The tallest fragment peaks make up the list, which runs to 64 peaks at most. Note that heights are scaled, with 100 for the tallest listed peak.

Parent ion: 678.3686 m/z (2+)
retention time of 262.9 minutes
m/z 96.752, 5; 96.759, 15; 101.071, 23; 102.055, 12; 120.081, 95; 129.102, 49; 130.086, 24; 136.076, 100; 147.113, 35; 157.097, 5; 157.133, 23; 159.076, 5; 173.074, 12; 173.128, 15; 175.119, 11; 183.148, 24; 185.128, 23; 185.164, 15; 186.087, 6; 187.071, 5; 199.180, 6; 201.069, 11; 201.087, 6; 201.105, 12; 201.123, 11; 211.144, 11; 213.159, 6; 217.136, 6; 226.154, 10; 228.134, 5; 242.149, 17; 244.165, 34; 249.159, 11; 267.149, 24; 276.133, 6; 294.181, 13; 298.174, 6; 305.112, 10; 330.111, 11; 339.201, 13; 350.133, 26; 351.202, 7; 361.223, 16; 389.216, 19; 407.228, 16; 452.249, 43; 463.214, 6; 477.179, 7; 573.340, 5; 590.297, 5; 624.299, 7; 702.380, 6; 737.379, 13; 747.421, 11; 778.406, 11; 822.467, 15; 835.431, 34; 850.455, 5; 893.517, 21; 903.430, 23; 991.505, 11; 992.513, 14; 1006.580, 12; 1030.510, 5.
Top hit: DAYLAYSLLQAK (confidence 90%)
PTMs: none
Calculated mass: 1354.7133 Da
Measured neutral mass: 1354.723 Da
Residues whose order the peaks leave open: D1-A2, Y6-A11
What each peak is:
101.071,immonium Q
129.102,y1-H2O
130.086,y1-NH3
136.076,immonium Y
147.113,y1
159.076,a2
187.071,b2
201.123,y2-NH3
350.133,b3
463.214,b4
822.467,y7
893.517,y8
992.513,b9-H2O
1006.580,y9

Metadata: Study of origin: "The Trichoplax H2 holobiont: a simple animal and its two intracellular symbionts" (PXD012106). The sample was prepared from Trichoplax sp. H2. Peptides were produced with trypsin as the protease. The measurements used Q Exactive as the mass spectrometer and HCD for fragmentation.